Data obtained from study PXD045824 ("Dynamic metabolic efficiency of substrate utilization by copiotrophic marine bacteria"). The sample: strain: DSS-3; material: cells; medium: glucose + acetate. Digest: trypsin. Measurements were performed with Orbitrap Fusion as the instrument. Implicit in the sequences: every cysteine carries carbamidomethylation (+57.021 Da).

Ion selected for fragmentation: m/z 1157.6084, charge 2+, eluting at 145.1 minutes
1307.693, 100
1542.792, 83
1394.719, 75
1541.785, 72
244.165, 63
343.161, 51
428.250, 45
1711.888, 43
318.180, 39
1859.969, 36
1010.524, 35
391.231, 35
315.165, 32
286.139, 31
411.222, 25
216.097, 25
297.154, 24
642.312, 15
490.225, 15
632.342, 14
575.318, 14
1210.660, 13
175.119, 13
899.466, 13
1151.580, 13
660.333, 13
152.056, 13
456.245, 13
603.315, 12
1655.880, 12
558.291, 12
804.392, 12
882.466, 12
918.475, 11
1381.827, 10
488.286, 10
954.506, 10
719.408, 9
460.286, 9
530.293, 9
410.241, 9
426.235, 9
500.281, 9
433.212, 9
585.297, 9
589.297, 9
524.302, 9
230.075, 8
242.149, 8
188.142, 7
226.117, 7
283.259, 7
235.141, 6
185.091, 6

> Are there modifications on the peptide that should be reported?
No modifications to list.

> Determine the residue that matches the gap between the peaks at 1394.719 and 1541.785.
The difference is 147.066, which corresponds to phenylalanine (F), residue mass 147.068.

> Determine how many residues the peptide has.
22 residues long.

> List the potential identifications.
LGDGIFGLFSPSIGAYSQIFPK (confidence 0.99)

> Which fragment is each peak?
185.09: int(SP), 216.10: int(SQ), 230.08: int(GDG), 242.15: int(QI), 244.17: y2+, 286.14: b3+, 315.17: a4+, 318.18: int(GIF), 343.16: b4+, 391.23: y3+, 426.24: int(PSIGA), 428.25: a5+, 456.25: b5+, 575.32: a6+, 585.30: b6-H2O+, 589.30: int(PSIGAY), 603.32: b6+, 632.34: a7+, 642.31: b7-H2O+, 660.33: b7+, 719.41: y6+, 882.47: y7+, 1010.52: y9+, 1210.66: y11+, 1307.69: y12+, 1394.72: y13+, 1541.79: y14+, 1542.79: y14+ isotope, 1711.89: y16+

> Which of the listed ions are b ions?
b3, b4, b5, b6 and b7.

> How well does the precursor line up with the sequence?
Taking 1157.6095 as the calculated m/z, the error equals -1.0 ppm.

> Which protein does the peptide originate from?
DoxX (SPO1278, Q5LTY2, Ruegeria pomeroyi), residues 47 to 68.

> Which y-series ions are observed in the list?
y2, y3, y6, y7, y9, y11, y12, y13, y14 and y16.